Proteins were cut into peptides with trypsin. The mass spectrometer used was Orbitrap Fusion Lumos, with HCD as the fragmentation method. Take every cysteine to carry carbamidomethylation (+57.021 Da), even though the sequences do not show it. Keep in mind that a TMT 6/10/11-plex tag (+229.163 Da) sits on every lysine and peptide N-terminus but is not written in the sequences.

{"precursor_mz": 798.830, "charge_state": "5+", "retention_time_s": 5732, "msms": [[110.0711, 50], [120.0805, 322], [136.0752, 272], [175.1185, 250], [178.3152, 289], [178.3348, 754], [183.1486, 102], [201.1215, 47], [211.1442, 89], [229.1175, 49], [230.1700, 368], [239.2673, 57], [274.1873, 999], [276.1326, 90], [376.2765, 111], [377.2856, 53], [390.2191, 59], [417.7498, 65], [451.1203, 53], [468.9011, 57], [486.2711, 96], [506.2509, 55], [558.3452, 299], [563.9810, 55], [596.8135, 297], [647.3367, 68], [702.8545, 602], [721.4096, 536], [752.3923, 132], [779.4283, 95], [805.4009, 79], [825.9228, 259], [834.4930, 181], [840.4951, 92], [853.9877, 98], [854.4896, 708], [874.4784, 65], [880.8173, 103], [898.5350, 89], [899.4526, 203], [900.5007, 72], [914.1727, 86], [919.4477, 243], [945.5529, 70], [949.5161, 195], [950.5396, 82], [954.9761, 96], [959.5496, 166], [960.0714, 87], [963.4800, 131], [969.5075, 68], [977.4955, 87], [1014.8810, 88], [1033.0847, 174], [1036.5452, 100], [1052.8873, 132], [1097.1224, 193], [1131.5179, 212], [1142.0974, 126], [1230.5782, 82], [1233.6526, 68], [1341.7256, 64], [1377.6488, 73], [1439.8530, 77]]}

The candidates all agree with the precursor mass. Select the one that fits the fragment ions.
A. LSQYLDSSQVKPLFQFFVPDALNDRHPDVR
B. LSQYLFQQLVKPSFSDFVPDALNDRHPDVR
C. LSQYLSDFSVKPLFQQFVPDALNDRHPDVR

A, sequence LSQYLDSSQVKPLFQFFVPDALNDRHPDVR. For the b and y ions, the match counts are 24 for A, 14 for B and 16 for C.

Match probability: 0.99
Peak annotations: 110.0711 (imm. H) | 120.0805 (imm. F) | 136.0752 (imm. Y) | 175.1185 (y1+) | 183.1486 (internal-PL-CO) | 201.1215 (internal-LD-CO) | 211.1442 (internal-PL) | 229.1175 (internal-LD) | 230.1700 (tag ion) | 274.1873 (y2+) | 276.1326 (internal-FQ) | 390.2191 (y6++) | 468.9011 (y12+++) | 486.2711 (y4+) | 506.2509 (internal-DRHP) | 558.3452 (b3+) | 596.8135 (y10++) | 702.8545 (y12++) | 721.4096 (b4+) | 752.3923 (y13++) | 779.4283 (y6+) | 825.9228 (y14++) | 834.4930 (b5+) | 854.4896 (b11++) | 880.8173 (y20+++) | 899.4526 (y15++) | 949.5161 (b6+) | 950.5396 (b13-H2O++) | 954.9761 (y16-NH3++) | 959.5496 (b13++) | 963.4800 (y16++) | 1033.0847 (b14++) | 1036.5452 (b7+) | 1052.8873 (y25+++) | 1097.1224 (b15++) | 1142.0974 (y19++) | 1233.6526 (b9-H2O+)